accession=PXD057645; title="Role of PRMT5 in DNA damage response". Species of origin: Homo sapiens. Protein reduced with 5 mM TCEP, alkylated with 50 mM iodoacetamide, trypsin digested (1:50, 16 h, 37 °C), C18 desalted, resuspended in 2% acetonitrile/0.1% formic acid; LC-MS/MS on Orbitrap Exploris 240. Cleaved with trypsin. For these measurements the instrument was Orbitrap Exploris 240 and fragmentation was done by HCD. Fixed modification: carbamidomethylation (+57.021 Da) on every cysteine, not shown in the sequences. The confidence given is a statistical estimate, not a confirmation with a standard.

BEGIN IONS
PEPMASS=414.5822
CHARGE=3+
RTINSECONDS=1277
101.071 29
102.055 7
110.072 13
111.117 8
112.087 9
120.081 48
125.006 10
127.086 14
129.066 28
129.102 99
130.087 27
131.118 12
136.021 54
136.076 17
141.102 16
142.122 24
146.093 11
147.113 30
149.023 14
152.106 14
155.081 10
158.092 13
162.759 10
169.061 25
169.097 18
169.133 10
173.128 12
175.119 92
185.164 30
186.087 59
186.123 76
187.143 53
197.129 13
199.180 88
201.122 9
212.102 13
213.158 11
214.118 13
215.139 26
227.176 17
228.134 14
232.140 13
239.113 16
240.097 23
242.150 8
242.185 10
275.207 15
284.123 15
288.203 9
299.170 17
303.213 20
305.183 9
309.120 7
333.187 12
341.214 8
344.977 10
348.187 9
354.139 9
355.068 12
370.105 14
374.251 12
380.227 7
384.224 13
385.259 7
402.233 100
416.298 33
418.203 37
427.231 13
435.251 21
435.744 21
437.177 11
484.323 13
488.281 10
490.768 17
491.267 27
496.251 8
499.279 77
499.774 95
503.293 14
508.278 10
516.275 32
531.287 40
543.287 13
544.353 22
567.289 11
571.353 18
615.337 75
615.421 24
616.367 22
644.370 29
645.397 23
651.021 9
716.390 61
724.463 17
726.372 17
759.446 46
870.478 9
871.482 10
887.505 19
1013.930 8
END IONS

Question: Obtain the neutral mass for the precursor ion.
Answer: M = (m/z − 1.00728) × 3 = 1240.725 Da.

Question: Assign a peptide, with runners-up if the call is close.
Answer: {"LLQQNTQLKR": 0.99}

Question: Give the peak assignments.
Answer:
101.071	imm. Q
112.087	imm. R-NH3
158.092	y1-NH3
175.119	y1
199.180	a2
227.176	b2
303.213	y2
380.227	y6++
416.298	y3
435.251	y7-H2O++
435.744	y7-NH3++
499.279	y8-H2O++
499.774	y8-NH3++
508.278	y8++
544.353	y4
645.397	y5
759.446	y6
870.478	y7-NH3
871.482	y7-NH3 isotope
887.505	y7

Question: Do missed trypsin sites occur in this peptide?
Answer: Total missed: 1 (after K9).

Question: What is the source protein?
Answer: Transcription factor AP-4 (TFAP4, Q01664), residues 106 to 115.